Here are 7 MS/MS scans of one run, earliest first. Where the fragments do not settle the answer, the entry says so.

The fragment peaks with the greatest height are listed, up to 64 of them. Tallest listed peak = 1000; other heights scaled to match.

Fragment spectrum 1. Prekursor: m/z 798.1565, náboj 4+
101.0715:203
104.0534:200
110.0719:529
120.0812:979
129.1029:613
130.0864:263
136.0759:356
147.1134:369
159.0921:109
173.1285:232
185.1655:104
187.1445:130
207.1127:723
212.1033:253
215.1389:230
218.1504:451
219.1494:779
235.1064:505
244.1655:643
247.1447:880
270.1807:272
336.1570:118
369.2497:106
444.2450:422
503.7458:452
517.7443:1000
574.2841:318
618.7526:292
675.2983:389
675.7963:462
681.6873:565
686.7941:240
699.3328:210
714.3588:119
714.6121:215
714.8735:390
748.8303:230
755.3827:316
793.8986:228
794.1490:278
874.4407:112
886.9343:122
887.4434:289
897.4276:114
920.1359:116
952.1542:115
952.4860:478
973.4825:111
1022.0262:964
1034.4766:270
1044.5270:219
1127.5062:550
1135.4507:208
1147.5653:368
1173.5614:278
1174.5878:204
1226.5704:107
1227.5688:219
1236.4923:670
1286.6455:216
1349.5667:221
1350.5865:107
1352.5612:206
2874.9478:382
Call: SFTPHQQAHIPNSIMTILEASGKQEPEAK (90%)
Explained peaks:
101.0715:203 = imm Q
104.0534:200 = imm M
110.0719:529 = imm H
120.0812:979 = imm F
129.1029:613 = y1-18
130.0864:263 = y1-17
136.0759:356 = none
147.1134:369 = y1
159.0921:109 = none
173.1285:232 = none
185.1655:104 = none
187.1445:130 = internal TI-28
207.1127:723 = a2
212.1033:253 = internal PN
215.1389:230 = internal TI
218.1504:451 = y2
219.1494:779 = none
235.1064:505 = b2
244.1655:643 = none
247.1447:880 = none
270.1807:272 = none
336.1570:118 = b3
369.2497:106 = none
444.2450:422 = y4
503.7458:452 = none
517.7443:1000 = b9^2+
574.2841:318 = b10^2+
618.7526:292 = none
675.2983:389 = none
675.7963:462 = none
681.6873:565 = y19^3+
686.7941:240 = none
699.3328:210 = internal PHQQAH
714.3588:119 = none
714.6121:215 = none
714.8735:390 = none
748.8303:230 = none
755.3827:316 = none
793.8986:228 = precursor-17^4+
794.1490:278 = precursor-17^4+ M+1
874.4407:112 = none
886.9343:122 = b16-18^2+
887.4434:289 = none
897.4276:114 = b8
920.1359:116 = none
952.1542:115 = y26^3+
952.4860:478 = b17^2+
973.4825:111 = y9
1022.0262:964 = y19^2+
1034.4766:270 = b9
1044.5270:219 = y10
1127.5062:550 = none
1135.4507:208 = none
1147.5653:368 = b10
1173.5614:278 = y11
1174.5878:204 = none
1226.5704:107 = none
1227.5688:219 = b11-17
1236.4923:670 = none
1286.6455:216 = y12
1349.5667:221 = none
1350.5865:107 = none
1352.5612:206 = none
2874.9478:382 = none

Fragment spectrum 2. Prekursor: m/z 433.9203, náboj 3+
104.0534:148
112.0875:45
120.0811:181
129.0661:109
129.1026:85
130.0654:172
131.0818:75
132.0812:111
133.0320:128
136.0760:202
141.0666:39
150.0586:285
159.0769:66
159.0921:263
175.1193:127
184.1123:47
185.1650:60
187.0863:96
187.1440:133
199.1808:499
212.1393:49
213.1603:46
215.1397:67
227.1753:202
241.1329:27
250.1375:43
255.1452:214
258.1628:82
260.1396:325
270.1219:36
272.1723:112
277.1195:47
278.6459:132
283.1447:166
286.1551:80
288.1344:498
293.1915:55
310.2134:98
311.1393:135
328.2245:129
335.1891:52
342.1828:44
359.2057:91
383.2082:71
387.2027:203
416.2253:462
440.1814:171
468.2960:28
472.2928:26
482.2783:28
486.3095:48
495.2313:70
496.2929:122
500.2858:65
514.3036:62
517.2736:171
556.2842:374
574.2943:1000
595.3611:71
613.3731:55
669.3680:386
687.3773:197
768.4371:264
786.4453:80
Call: LLTWVIGTGSPR (99%)
Explained peaks:
104.0534:148 = none
112.0875:45 = imm R-17
120.0811:181 = none
129.0661:109 = none
129.1026:85 = none
130.0654:172 = none
131.0818:75 = internal GT-28
132.0812:111 = none
133.0320:128 = none
136.0760:202 = none
141.0666:39 = internal GT-18
150.0586:285 = none
159.0769:66 = internal GT
159.0921:263 = imm W
175.1193:127 = y1
184.1123:47 = none
185.1650:60 = internal VI-28
187.0863:96 = none
187.1440:133 = internal LT-28
199.1808:499 = a2
212.1393:49 = none
213.1603:46 = internal VI
215.1397:67 = internal LT
227.1753:202 = b2
241.1329:27 = none
250.1375:43 = y5-18^2+
255.1452:214 = y2-17
258.1628:82 = internal WV-28
260.1396:325 = internal TW-28
270.1219:36 = internal TW-18
272.1723:112 = y2
277.1195:47 = none
278.6459:132 = y6-18^2+
283.1447:166 = none
286.1551:80 = internal WV
288.1344:498 = internal TW
293.1915:55 = none
310.2134:98 = b3-18
311.1393:135 = none
328.2245:129 = b3
335.1891:52 = y7-18^2+
342.1828:44 = y3-17
359.2057:91 = y3
383.2082:71 = none
387.2027:203 = internal TWV
416.2253:462 = y4
440.1814:171 = none
468.2960:28 = none
472.2928:26 = none
482.2783:28 = none
486.3095:48 = a4
495.2313:70 = none
496.2929:122 = b4-18
500.2858:65 = internal LTWV
514.3036:62 = b4
517.2736:171 = y5
556.2842:374 = y6-18
574.2943:1000 = y6
595.3611:71 = b5-18
613.3731:55 = b5
669.3680:386 = y7-18
687.3773:197 = y7
768.4371:264 = y8-18
786.4453:80 = y8

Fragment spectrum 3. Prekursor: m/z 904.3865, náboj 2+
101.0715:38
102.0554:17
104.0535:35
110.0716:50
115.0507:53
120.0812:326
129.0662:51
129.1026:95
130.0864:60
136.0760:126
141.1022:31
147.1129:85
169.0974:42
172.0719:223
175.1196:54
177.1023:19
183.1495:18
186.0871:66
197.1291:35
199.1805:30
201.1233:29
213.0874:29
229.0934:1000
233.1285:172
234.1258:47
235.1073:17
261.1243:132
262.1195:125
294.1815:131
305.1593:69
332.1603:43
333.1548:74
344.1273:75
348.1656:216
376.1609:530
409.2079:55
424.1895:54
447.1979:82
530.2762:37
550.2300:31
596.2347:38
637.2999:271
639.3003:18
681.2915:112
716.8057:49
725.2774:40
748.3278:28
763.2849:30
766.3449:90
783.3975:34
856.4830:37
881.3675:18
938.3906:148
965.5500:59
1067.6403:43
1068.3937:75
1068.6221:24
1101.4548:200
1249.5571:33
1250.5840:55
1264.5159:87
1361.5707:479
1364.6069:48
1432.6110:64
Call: [+43.0058]-AGGFAPYYGDEPMDFK (99%)
Explained peaks:
101.0715:38 = none
102.0554:17 = imm E
104.0535:35 = imm M
110.0716:50 = none
115.0507:53 = b1
120.0812:326 = imm F
129.0662:51 = none
129.1026:95 = y1-18
130.0864:60 = y1-17
136.0760:126 = imm Y
141.1022:31 = internal AP-28
147.1129:85 = y1
169.0974:42 = internal AP
172.0719:223 = b2
175.1196:54 = none
177.1023:19 = none
183.1495:18 = none
186.0871:66 = none
197.1291:35 = none
199.1805:30 = none
201.1233:29 = none
213.0874:29 = none
229.0934:1000 = b3
233.1285:172 = internal PY-28
234.1258:47 = none
235.1073:17 = none
261.1243:132 = internal PY
262.1195:125 = internal GGF
294.1815:131 = y2
305.1593:69 = none
332.1603:43 = internal APY
333.1548:74 = internal GGFA
344.1273:75 = internal PMD
348.1656:216 = a4
376.1609:530 = b4
409.2079:55 = y3
424.1895:54 = internal PYY
447.1979:82 = b5
530.2762:37 = none
550.2300:31 = none
596.2347:38 = internal PYYGD
637.2999:271 = y5
639.3003:18 = none
681.2915:112 = y11^2+
716.8057:49 = y12^2+
725.2774:40 = internal PYYGDE
748.3278:28 = y6-18
763.2849:30 = none
766.3449:90 = y6
783.3975:34 = none
856.4830:37 = none
881.3675:18 = y7
938.3906:148 = y8
965.5500:59 = none
1067.6403:43 = none
1068.3937:75 = none
1068.6221:24 = none
1101.4548:200 = y9
1249.5571:33 = none
1250.5840:55 = none
1264.5159:87 = y10
1361.5707:479 = y11
1364.6069:48 = none
1432.6110:64 = y12

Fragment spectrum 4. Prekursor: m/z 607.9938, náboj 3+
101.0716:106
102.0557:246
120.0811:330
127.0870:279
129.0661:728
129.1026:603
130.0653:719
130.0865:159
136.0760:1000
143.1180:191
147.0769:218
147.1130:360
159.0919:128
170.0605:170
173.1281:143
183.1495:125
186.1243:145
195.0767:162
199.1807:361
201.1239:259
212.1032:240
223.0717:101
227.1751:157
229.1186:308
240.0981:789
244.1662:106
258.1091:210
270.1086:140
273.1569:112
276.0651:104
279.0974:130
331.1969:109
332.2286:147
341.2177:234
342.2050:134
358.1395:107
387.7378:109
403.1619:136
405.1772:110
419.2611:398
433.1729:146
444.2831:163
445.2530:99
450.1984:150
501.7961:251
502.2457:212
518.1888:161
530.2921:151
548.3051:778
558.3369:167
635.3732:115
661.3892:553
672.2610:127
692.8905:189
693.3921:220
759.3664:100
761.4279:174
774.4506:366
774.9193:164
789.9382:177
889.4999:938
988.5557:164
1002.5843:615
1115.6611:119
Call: [+43.0058]-EQYDKILDLIESGKK (80%) or EQYDK[+43.0058]ILDLIESGKK (20%)
Explained peaks under the best match:
101.0716:106 = imm Q
102.0557:246 = imm E
120.0811:330 = none
127.0870:279 = none
129.0661:728 = none
129.1026:603 = y1-18
130.0653:719 = none
130.0865:159 = y1-17
136.0760:1000 = imm Y
143.1180:191 = none
147.0769:218 = none
147.1130:360 = y1
159.0919:128 = none
170.0605:170 = none
173.1281:143 = none
183.1495:125 = none
186.1243:145 = none
195.0767:162 = none
199.1807:361 = none
201.1239:259 = none
212.1032:240 = none
223.0717:101 = none
227.1751:157 = none
229.1186:308 = none
240.0981:789 = none
244.1662:106 = none
258.1091:210 = none
270.1086:140 = none
273.1569:112 = internal SGK
276.0651:104 = none
279.0974:130 = none
331.1969:109 = y6^2+
332.2286:147 = y3
341.2177:234 = none
342.2050:134 = internal ILD
358.1395:107 = none
387.7378:109 = y7^2+
403.1619:136 = none
405.1772:110 = none
419.2611:398 = y4
433.1729:146 = none
444.2831:163 = none
445.2530:99 = y8^2+
450.1984:150 = none
501.7961:251 = y9^2+
502.2457:212 = none
518.1888:161 = none
530.2921:151 = y5-18
548.3051:778 = y5
558.3369:167 = y10^2+
635.3732:115 = none
661.3892:553 = y6
672.2610:127 = none
692.8905:189 = none
693.3921:220 = none
759.3664:100 = none
761.4279:174 = y13^2+
774.4506:366 = none
774.9193:164 = none
789.9382:177 = none
889.4999:938 = y8
988.5557:164 = none
1002.5843:615 = y9
1115.6611:119 = y10

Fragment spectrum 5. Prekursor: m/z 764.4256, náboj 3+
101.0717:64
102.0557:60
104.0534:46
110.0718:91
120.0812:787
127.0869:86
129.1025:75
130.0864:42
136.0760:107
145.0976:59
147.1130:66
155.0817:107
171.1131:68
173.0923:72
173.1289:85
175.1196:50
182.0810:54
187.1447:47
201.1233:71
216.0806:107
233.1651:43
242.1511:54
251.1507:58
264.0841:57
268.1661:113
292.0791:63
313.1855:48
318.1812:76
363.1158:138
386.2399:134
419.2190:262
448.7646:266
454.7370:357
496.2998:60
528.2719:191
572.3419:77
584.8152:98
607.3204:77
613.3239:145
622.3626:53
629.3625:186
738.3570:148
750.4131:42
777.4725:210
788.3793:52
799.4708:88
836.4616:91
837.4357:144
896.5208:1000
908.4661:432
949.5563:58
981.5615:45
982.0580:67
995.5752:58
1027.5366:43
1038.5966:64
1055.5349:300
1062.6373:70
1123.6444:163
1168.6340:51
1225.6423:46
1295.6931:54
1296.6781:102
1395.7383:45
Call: HIVEQMVAFIGAVPGIGPSLQK (99%)
Explained peaks:
101.0717:64 = imm Q
102.0557:60 = imm E
104.0534:46 = imm M
110.0718:91 = imm H
120.0812:787 = imm F
127.0869:86 = internal PG-28
129.1025:75 = y1-18
130.0864:42 = y1-17
136.0760:107 = none
145.0976:59 = none
147.1130:66 = y1
155.0817:107 = internal PG
171.1131:68 = internal VA
173.0923:72 = none
173.1289:85 = internal SL-28
175.1196:50 = none
182.0810:54 = none
187.1447:47 = none
201.1233:71 = internal SL
216.0806:107 = none
233.1651:43 = none
242.1511:54 = internal LQ
251.1507:58 = b2
264.0841:57 = none
268.1661:113 = internal AVP
292.0791:63 = none
313.1855:48 = none
318.1812:76 = internal VAF
363.1158:138 = none
386.2399:134 = none
419.2190:262 = b7^2+
448.7646:266 = y9^2+
454.7370:357 = b8^2+
496.2998:60 = none
528.2719:191 = b9^2+
572.3419:77 = y5
584.8152:98 = b10^2+
607.3204:77 = b5
613.3239:145 = b11^2+
622.3626:53 = none
629.3625:186 = y6
738.3570:148 = b6
750.4131:42 = none
777.4725:210 = none
788.3793:52 = none
799.4708:88 = y8
836.4616:91 = none
837.4357:144 = b7
896.5208:1000 = y9
908.4661:432 = b8
949.5563:58 = none
981.5615:45 = none
982.0580:67 = none
995.5752:58 = none
1027.5366:43 = a9
1038.5966:64 = none
1055.5349:300 = b9
1062.6373:70 = none
1123.6444:163 = y12
1168.6340:51 = none
1225.6423:46 = b11
1295.6931:54 = none
1296.6781:102 = b12
1395.7383:45 = b13

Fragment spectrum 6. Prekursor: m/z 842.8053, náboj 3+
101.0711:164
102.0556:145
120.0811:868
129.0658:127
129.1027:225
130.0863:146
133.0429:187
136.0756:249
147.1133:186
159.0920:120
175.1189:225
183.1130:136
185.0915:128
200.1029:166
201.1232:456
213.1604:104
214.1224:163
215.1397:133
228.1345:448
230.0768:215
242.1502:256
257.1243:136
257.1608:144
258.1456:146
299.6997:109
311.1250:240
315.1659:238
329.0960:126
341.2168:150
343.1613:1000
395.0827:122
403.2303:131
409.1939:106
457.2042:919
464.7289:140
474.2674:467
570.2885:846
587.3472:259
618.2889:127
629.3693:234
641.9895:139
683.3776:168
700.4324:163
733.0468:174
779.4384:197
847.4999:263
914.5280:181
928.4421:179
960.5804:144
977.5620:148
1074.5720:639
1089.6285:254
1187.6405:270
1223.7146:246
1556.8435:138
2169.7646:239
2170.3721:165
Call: [+43.0058]-ADLNIILSSPEQLELFLLAQQK (99%)
Explained peaks:
101.0711:164 = imm Q
102.0556:145 = imm E
120.0811:868 = imm F
129.0658:127 = none
129.1027:225 = y1-18
130.0863:146 = y1-17
133.0429:187 = none
136.0756:249 = none
147.1133:186 = y1
159.0920:120 = none
175.1189:225 = none
183.1130:136 = internal LS-18
185.0915:128 = internal SP
200.1029:166 = internal AQ
201.1232:456 = internal LS
213.1604:104 = none
214.1224:163 = none
215.1397:133 = none
228.1345:448 = internal LN
230.0768:215 = b2
242.1502:256 = internal QL
257.1243:136 = internal QQ
257.1608:144 = y2-18
258.1456:146 = y2-17
299.6997:109 = none
311.1250:240 = none
315.1659:238 = a3
329.0960:126 = none
341.2168:150 = internal LNI
343.1613:1000 = b3
395.0827:122 = none
403.2303:131 = y3
409.1939:106 = none
457.2042:919 = b4
464.7289:140 = none
474.2674:467 = y4
570.2885:846 = b5
587.3472:259 = y5
618.2889:127 = none
629.3693:234 = none
641.9895:139 = none
683.3776:168 = b6
700.4324:163 = y6
733.0468:174 = none
779.4384:197 = b7-17
847.4999:263 = y7
914.5280:181 = none
928.4421:179 = none
960.5804:144 = y8
977.5620:148 = none
1074.5720:639 = none
1089.6285:254 = y9
1187.6405:270 = none
1223.7146:246 = none
1556.8435:138 = y13
2169.7646:239 = none
2170.3721:165 = none

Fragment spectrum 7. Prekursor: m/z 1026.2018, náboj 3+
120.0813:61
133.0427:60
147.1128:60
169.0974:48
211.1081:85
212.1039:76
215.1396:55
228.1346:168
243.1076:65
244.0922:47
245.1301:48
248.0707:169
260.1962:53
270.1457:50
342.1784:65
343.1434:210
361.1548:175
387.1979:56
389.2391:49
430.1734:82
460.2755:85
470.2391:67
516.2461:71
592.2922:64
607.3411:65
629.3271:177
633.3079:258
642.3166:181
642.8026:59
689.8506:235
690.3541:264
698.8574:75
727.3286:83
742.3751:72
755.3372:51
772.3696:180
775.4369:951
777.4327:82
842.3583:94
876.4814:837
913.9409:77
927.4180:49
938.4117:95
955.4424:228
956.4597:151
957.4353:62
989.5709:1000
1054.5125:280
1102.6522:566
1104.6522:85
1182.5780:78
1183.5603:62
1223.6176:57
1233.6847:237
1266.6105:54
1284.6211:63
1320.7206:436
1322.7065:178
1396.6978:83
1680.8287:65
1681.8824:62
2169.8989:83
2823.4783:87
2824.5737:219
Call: VQNGAEQDLVQTLSC[+57.0215]LSMIITPAFAELK (99%)
Explained peaks:
120.0813:61 = imm F
133.0427:60 = imm C(cam)
147.1128:60 = y1
169.0974:48 = internal PA
211.1081:85 = b2-17
212.1039:76 = none
215.1396:55 = internal TL
228.1346:168 = b2
243.1076:65 = internal QN
244.0922:47 = internal QD
245.1301:48 = internal MI
248.0707:169 = internal SC[+57.0215]
260.1962:53 = y2
270.1457:50 = internal TPA
342.1784:65 = b3
343.1434:210 = internal LSC[+57.0215]-18
361.1548:175 = internal LSC[+57.0215]
387.1979:56 = none
389.2391:49 = y3
430.1734:82 = none
460.2755:85 = y4
470.2391:67 = b5
516.2461:71 = internal PAFAE
592.2922:64 = none
607.3411:65 = y5
629.3271:177 = internal PAFAEL
633.3079:258 = none
642.3166:181 = none
642.8026:59 = none
689.8506:235 = none
690.3541:264 = none
698.8574:75 = none
727.3286:83 = b7
742.3751:72 = none
755.3372:51 = none
772.3696:180 = none
775.4369:951 = y7
777.4327:82 = none
842.3583:94 = b8
876.4814:837 = y8
913.9409:77 = none
927.4180:49 = none
938.4117:95 = b9-17
955.4424:228 = b9
956.4597:151 = none
957.4353:62 = none
989.5709:1000 = y9
1054.5125:280 = b10
1102.6522:566 = y10
1104.6522:85 = none
1182.5780:78 = b11
1183.5603:62 = none
1223.6176:57 = none
1233.6847:237 = y11
1266.6105:54 = b12-17
1284.6211:63 = none
1320.7206:436 = y12
1322.7065:178 = none
1396.6978:83 = b13
1680.8287:65 = none
1681.8824:62 = none
2169.8989:83 = none
2823.4783:87 = none
2824.5737:219 = none

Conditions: Sample origin: Homo sapiens. Recorded for this sample: material: cell line; strain: TOV112D. Cleaved with trypsin. Precursor fragmentation: HCD.